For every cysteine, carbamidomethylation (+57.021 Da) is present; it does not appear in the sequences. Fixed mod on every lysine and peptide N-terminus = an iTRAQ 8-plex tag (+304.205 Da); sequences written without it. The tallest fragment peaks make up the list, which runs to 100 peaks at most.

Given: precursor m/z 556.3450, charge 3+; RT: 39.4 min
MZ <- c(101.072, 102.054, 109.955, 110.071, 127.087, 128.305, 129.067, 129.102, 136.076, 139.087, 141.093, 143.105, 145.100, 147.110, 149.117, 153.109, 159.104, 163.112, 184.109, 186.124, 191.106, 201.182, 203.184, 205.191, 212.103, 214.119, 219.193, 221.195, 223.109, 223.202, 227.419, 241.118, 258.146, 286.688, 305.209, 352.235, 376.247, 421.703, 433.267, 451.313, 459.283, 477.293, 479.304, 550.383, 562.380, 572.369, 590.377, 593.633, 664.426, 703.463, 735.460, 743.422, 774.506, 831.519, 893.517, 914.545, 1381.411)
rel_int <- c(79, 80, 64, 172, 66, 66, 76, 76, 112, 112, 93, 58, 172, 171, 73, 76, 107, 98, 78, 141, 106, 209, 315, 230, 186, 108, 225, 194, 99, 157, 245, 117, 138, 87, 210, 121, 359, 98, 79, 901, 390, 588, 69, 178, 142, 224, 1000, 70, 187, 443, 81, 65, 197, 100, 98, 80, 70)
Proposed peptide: ATILAGTANVK
Conf.: 99%
PTMs: only the fixed ones
Formula: C60[13C]14H131N19[15N]2O21
Theoretical neutral mass: 1666.0239 Da
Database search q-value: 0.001
Observed mass: 1666.013 Da
Residues the ladder does not order: none
Assignments: 101.072 is int AG-CO; 129.067 is int AG; 186.124 is int NV-CO; 214.119 is int NV; 305.209 is whole tag; 376.247 is b1; 451.313 is y1; 459.283 is b2-H2O; 477.293 is b2; 550.383 is y2; 562.380 is a3; 572.369 is b3-H2O; 590.377 is b3; 664.426 is y3; 703.463 is b4; 735.460 is y4; 774.506 is b5; 831.519 is b6; 914.545 is b7-H2O

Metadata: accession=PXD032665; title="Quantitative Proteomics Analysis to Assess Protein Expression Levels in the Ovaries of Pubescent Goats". Organism: Capra hircus. The sample: strain: Anhui white goat; material: ovary; itraq mix: prepubertal and pubertal ovaries. Digestion enzyme: trypsin. Instrument | Q Exactive HF.